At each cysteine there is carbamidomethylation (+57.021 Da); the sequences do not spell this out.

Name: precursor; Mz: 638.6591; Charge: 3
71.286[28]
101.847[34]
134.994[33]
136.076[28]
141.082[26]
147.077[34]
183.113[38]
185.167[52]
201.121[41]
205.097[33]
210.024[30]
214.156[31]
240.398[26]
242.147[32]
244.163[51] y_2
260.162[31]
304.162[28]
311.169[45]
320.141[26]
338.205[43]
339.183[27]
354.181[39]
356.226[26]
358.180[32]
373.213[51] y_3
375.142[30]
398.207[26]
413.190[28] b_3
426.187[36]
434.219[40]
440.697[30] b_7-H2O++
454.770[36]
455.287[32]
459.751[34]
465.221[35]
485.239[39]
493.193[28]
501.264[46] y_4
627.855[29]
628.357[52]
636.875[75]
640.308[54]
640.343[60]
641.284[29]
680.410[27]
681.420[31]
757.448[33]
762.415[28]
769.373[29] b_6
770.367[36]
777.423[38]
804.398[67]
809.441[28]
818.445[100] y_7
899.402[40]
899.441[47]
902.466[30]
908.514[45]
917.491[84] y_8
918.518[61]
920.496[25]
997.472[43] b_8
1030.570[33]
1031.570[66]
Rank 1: FQHDLQEVVGFLQEPK (very likely, 90%)
PTMs: none
Elemental formula: C88H132N22O26
Protein match: Uncharacterized protein (CHLRE_04g217914v5, A0A2K3DTF4)
Order not shown by the fragments: F1-H3, D4-Q6, E7-V8, G10-L12, P15-K16

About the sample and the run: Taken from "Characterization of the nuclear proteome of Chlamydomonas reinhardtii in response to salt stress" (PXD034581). The origin of the sample is Chlamydomonas reinhardtii. The study examines how the green alga Chlamydomonas reinhardtii adapts to moderate salt stress, which raises neutral lipid content without slowing growth. Exponential-phase cultures were given 0.1 M NaCl or plain TAP medium for 24 hours, and the nuclear proteome was compared in three biological replicates per condition. Experimental condition: strain: CC-503 cw92 mt+; material: cells; extract: nuclear proteins; medium: TAP medium; time: 24 h. For digestion, trypsin was used. MS used: maXis.